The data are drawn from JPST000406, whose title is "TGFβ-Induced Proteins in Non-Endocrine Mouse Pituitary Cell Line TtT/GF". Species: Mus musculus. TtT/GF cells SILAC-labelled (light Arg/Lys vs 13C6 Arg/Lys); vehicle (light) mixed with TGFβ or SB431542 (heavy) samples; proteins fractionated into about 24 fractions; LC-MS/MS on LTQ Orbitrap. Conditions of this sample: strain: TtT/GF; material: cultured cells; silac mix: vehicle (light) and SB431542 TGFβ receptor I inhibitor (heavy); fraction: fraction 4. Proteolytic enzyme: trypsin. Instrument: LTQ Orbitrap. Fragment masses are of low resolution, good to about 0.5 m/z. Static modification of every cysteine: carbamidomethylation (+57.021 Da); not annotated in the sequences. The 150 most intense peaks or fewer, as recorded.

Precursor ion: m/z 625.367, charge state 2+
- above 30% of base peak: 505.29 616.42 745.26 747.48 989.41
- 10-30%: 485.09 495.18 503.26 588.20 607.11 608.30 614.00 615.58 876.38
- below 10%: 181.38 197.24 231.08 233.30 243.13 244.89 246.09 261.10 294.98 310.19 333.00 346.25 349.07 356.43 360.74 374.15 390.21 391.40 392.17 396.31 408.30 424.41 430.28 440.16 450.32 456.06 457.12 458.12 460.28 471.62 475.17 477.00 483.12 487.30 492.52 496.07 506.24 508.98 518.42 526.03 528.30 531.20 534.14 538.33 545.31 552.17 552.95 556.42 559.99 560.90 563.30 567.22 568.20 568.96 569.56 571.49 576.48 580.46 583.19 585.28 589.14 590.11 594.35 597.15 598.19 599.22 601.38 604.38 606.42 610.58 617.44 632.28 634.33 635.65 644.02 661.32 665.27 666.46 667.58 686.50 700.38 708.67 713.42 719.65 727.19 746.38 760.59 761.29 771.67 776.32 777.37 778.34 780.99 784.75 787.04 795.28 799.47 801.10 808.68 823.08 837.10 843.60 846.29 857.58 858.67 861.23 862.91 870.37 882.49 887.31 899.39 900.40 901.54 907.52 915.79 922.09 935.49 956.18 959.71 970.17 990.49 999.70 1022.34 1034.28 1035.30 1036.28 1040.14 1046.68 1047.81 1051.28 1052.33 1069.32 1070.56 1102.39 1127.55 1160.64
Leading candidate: LFLELEPQVR[Label:13C(6)] (confidence 0.99)
Mods: a heavy SILAC label on R10
Elemental formula: C52[13C]6H94N14O16
Intensity explained: 47%
Bonds covered: 5 of 9
Protein match: COP9 signalosome complex subunit 1 (Gps1, Q99LD4)
Location: 298-307
Neutral mass: 1248.719 Da
Interpreted peaks: 505.29 = y4, 745.26 = b6, 747.48 = y6, 989.41 = y8, 876.38 = y7, 495.18 = y8^2, 485.09 = b4-H2O, 588.20 = a5, 503.26 = b4, 261.10 = b2, 598.19 = b5-H2O, 634.33 = y5, 243.13 = b2-H2O, 990.49 = y8+i, 746.38 = b6+i, 390.21 = y3-H2O, 506.24 = y4+i